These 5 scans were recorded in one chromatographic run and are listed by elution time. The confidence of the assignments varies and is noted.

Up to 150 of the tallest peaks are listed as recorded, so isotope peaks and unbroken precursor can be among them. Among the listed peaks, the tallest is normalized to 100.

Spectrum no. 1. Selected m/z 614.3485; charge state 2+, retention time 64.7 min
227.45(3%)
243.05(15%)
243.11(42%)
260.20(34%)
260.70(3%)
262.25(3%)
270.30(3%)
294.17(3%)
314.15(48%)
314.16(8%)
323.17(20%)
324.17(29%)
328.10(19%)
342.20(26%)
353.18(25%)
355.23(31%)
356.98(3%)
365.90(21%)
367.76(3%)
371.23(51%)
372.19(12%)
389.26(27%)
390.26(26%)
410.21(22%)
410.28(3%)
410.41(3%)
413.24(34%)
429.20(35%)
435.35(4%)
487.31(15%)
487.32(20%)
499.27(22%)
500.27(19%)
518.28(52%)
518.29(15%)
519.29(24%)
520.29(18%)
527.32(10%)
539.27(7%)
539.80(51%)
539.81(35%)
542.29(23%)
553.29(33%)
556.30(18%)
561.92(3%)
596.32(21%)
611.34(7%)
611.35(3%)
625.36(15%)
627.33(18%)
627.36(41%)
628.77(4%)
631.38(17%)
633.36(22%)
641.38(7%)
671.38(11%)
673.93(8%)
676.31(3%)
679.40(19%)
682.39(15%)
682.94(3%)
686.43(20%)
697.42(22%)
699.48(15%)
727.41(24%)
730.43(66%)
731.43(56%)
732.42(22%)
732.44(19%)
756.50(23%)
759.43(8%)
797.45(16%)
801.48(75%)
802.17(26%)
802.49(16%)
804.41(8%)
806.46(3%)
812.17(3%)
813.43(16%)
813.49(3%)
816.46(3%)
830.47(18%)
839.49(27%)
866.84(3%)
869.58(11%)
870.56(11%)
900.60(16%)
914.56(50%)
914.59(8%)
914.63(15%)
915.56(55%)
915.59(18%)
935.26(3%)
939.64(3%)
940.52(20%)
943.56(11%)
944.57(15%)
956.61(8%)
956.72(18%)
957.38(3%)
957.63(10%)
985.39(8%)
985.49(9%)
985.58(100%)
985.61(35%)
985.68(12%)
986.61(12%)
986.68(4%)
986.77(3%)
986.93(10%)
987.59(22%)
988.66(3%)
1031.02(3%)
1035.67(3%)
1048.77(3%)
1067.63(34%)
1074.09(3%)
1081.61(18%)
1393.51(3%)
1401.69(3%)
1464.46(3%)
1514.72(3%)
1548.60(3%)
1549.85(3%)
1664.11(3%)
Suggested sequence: (cam)-NAAIAVLEELK
Estimated confidence: 0.70
Close rivals: n/a
Fragment annotation:
b_2 243.11
y_2 260.20
b_3 314.15
internal VLE 342.20
internal AIAV 355.23
y_3-H2O 371.23
b_4-NH3 410.21
internal AVLE 413.24
y_4-H2O 500.27
y_4 518.28
y_5 631.38
y_6 730.43
y_6 isotope 731.43
y_6 2nd isotope 732.44
y_7 801.48
y_7 isotope 802.49
y_8 914.56
y_9 985.58
b_10 1081.61

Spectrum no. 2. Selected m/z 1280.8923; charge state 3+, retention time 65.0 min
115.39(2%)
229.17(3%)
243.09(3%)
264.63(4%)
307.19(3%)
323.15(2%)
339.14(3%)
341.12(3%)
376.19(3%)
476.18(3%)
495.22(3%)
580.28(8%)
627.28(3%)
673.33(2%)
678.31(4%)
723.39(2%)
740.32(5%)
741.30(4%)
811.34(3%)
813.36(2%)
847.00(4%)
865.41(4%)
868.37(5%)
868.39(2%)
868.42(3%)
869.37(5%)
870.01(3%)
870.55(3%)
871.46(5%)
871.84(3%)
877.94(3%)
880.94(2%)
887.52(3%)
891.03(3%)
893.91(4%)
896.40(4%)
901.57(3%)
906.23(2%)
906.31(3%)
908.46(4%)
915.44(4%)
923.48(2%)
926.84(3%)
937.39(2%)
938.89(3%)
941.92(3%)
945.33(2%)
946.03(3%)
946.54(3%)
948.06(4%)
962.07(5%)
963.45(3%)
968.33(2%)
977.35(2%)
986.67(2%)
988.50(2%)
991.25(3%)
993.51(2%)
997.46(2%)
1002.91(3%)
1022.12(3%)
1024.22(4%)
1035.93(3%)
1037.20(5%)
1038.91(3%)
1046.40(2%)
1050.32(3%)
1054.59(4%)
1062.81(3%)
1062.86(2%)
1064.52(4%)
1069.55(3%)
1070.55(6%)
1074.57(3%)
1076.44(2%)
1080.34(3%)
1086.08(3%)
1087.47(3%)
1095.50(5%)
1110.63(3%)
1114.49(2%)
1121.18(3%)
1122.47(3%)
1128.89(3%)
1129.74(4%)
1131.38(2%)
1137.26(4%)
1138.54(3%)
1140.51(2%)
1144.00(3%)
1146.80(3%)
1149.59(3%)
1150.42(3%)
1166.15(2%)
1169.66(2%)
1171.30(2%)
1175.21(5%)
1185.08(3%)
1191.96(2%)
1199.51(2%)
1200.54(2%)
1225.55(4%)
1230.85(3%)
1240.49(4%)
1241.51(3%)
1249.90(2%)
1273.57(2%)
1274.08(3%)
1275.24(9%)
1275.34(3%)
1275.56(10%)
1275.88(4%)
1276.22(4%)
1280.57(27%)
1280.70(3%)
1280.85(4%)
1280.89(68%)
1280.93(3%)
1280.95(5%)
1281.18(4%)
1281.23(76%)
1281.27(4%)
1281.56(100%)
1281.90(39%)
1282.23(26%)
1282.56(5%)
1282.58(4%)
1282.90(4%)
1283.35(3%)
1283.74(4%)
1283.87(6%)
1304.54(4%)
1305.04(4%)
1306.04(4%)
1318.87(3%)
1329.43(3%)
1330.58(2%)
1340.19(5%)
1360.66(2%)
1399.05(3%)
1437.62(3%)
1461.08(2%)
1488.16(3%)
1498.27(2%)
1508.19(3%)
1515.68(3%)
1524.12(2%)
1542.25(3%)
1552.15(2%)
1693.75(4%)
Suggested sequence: FHIPQVAEFYGATEC(cam)NC(cam)SLGNFDSQVGAC(cam)GFNSR picked at isotope +1
Estimated confidence: 0.40
Close rivals: FHIPQ(deam)VAEFYGATEC(cam)NC(cam)SLGNFDSQVGAC(cam)GFNSR, probability 0.15; FHIPQVAEFYGATEC(cam)N(deam)C(cam)SLGNFDSQVGAC(cam)GFNSR, probability 0.10; FHIPQVAEFYGATEC(cam)NC(cam)SLGN(deam)FDSQVGAC(cam)GFNSR, probability 0.10
Fragment annotation, assuming the first:
y_3 376.19
y_5 580.28
y_6 740.32
y_7 811.34
y_8 868.37
y_8 isotope 869.37
b_9 1069.55
b_9 isotope 1070.55
y_10 1095.50
y_22 2+ 1240.49
y_24 2+ 1304.54
y_24 2+ isotope 1305.04
b_12 1360.66
y_27 2+ 1524.12

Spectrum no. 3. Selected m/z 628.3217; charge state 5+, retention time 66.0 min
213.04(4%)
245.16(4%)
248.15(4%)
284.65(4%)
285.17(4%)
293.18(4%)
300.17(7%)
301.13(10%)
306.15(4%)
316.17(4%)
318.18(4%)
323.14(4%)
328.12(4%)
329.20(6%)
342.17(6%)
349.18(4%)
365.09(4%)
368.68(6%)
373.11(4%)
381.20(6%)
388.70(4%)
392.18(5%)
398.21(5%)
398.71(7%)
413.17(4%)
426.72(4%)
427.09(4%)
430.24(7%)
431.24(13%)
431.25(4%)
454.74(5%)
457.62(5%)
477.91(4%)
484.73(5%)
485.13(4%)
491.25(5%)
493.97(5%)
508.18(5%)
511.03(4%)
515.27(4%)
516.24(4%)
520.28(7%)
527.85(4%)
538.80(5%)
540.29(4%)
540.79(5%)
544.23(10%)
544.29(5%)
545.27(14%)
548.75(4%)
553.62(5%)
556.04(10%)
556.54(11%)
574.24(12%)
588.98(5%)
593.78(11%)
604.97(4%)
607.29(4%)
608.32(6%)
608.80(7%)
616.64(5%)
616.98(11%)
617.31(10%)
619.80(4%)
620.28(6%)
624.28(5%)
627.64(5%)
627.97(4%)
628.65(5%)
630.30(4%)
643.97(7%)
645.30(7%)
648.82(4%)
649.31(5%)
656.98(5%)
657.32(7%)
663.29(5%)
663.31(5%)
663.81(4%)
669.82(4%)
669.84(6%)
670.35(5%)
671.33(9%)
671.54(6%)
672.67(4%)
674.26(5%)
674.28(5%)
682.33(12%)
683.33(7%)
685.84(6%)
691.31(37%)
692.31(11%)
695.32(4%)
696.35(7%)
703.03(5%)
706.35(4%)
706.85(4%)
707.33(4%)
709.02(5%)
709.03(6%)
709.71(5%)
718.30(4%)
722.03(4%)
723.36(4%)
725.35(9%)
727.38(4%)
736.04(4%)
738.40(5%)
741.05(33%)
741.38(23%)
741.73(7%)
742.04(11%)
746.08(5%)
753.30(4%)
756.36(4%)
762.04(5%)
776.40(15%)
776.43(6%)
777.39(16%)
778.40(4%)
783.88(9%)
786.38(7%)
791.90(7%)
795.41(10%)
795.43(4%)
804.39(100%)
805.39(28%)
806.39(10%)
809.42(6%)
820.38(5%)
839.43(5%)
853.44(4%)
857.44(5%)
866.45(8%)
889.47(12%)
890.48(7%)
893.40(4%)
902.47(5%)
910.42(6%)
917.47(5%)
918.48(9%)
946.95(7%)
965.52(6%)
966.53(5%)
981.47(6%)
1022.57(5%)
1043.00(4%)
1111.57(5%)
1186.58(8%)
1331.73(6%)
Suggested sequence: unidentified

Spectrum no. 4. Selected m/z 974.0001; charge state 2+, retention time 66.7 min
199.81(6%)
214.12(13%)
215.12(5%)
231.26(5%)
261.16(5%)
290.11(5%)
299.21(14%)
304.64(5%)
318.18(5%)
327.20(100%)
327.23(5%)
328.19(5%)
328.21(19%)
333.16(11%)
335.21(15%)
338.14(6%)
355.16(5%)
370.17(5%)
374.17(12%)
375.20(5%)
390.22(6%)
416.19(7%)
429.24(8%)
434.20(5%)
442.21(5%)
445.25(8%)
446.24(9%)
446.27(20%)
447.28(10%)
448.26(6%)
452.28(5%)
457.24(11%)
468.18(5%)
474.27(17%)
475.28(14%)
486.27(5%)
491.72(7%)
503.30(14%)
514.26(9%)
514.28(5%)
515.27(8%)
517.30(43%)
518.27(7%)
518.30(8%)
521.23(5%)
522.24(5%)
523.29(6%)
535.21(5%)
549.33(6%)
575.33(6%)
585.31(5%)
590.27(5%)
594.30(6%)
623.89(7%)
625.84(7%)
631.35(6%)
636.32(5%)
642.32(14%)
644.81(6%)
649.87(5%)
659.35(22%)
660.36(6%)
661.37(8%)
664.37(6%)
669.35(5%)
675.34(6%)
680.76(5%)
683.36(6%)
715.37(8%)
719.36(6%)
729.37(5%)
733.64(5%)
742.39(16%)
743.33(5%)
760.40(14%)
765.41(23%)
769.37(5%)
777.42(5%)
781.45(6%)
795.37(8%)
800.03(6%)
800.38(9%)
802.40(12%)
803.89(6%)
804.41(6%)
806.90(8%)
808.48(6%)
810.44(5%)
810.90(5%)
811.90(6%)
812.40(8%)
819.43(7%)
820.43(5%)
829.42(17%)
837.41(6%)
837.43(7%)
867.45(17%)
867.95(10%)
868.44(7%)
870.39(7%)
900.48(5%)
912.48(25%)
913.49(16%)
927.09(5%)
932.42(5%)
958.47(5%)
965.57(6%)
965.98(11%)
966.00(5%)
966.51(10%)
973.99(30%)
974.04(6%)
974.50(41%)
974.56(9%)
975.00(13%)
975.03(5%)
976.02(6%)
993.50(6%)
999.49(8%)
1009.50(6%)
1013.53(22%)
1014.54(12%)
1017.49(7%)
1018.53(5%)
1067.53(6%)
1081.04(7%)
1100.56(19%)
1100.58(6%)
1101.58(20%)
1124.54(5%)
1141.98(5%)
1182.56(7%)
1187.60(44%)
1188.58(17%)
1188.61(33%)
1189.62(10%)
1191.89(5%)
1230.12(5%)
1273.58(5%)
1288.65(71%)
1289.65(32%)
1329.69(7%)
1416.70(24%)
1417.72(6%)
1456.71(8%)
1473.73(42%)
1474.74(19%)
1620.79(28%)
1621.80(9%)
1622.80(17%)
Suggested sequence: (cam)-GVIFGQTSSTFTFADLAK
Estimated confidence: 0.70
Close rivals: n/a
Fragment annotation:
b_2 214.12
internal IF 261.16
a_3 299.21
internal IFG 318.18
b_3 327.20
b_3 isotope 328.21
internal FGQ 333.16
internal GQTS 374.17
y_4-NH3 429.24
internal FGQT 434.20
b_4 474.27
y_5 517.30
y_5 isotope 518.30
y_11 2+ 594.30
a_6 631.35
y_12-NH3 2+ 636.32
b_6-NH3 642.32
b_6 659.35
b_6 isotope 660.36
y_6 664.37
b_7-H2O 742.39
b_7 760.40
y_7 765.41
y_15-NH3 2+ 802.40
y_15 2+ 810.90
b_8-H2O 829.42
y_16 2+ 867.45
y_16 2+ isotope 867.95
y_8 912.48
y_8 isotope 913.49
p 2+ 973.99
p 2+ isotope 974.50
p 2+ 2nd isotope 975.00
y_9 1013.53
y_9 isotope 1014.54
b_10-H2O 1017.49
y_10 1100.56
b_11 1182.56
y_11 1187.60
y_12 1288.65
y_12 isotope 1289.65
y_13 1416.70
y_13 isotope 1417.72
y_14-NH3 1456.71
y_14 1473.73
y_14 isotope 1474.74
y_15 1620.79
y_15 isotope 1621.80
y_15 2nd isotope 1622.80

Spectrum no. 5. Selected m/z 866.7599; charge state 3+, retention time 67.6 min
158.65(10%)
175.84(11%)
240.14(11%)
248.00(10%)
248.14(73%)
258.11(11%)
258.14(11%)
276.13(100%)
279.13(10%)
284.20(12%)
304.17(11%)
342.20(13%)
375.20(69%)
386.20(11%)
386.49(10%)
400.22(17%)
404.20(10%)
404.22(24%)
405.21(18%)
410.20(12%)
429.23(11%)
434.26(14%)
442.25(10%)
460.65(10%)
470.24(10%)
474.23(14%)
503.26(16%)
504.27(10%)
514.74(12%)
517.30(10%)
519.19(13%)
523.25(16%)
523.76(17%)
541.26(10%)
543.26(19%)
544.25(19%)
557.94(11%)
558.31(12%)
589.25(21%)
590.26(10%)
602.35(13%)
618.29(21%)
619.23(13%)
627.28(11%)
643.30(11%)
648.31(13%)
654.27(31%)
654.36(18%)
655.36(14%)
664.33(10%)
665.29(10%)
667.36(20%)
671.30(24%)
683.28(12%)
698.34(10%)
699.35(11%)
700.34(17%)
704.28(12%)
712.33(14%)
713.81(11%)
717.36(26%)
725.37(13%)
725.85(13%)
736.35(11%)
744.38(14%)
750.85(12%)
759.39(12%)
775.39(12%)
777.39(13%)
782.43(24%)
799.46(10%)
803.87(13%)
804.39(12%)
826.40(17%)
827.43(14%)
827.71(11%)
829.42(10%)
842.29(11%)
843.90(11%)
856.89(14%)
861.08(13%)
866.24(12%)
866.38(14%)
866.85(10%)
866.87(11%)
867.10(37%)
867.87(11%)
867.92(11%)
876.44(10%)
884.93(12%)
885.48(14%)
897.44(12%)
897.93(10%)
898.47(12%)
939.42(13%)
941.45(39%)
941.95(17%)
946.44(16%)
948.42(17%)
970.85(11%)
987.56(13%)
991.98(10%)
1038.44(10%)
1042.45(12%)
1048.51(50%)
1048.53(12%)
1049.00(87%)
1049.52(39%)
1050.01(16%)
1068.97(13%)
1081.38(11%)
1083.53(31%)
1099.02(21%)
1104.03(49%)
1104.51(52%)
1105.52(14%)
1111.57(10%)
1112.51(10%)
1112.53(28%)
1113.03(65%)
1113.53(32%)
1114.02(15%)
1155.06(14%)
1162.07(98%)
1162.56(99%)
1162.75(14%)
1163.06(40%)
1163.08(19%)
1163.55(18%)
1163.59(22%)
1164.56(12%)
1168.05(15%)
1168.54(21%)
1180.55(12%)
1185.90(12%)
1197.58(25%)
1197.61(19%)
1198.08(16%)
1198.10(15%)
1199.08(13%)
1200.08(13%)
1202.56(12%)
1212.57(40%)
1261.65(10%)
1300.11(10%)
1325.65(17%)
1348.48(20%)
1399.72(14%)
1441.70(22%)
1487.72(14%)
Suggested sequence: (cam)-FAVQDVNDVLDLEWDQHLEQK
Estimated confidence: 0.85
Close rivals: n/a
Formula: C115H172N30O39
Backbone bonds with an ion: 16 of 20
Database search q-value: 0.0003
From protein: Nuclear pore complex protein Nup214 (NUP214, P35658)
Residues the ladder does not order: N7-D8, L10-D11, E19-K21
Fragment annotation:
a_2 248.14
internal EQ 258.11
y_2-NH3 258.14
b_2 276.13
b_3 375.20
y_3-H2O 386.20
y_3 404.22
b_4 503.26
y_4 517.30
b_5 618.29
y_5 654.36
y_5 isotope 655.36
b_6-H2O 699.35
b_6-NH3 700.34
y_11-NH3 2+ 712.33
b_6 717.36
y_12 2+ 777.39
y_6 782.43
p-NH3 3+ 861.08
y_7 897.44
y_15 2+ 941.45
y_15 2+ isotope 941.95
b_8 946.44
y_17 2+ 1048.51
y_8 1083.53
y_18-NH3 2+ 1104.03
y_18 2+ 1112.53
y_18 2+ isotope 1113.03
y_18 2+ 2nd isotope 1113.53
y_19 2+ 1162.07
y_19 2+ isotope 1162.56
y_19 2+ 2nd isotope 1163.06
y_20 2+ 1197.58
y_20 2+ isotope 1198.08
y_9 1212.57
y_10 1325.65

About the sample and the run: Species sampled: Homo sapiens. FreeStyle 293-F lysates; anti-FLAG (or streptavidin) enrichment on AssayMap Bravo; reduction, alkylation, trypsin/Lys-C digest; nanoElute C18 80 min gradient on timsTOF Pro, DDA-PASEF and DIA-PASEF; Mascot search and Skyline quantification. Sample details: strain: FreeStyle 293-F; material: cells; treatment: biotinylated GCGR agonist; dose: 1 µM; time: 10 min. Protease for the digest: trypsin.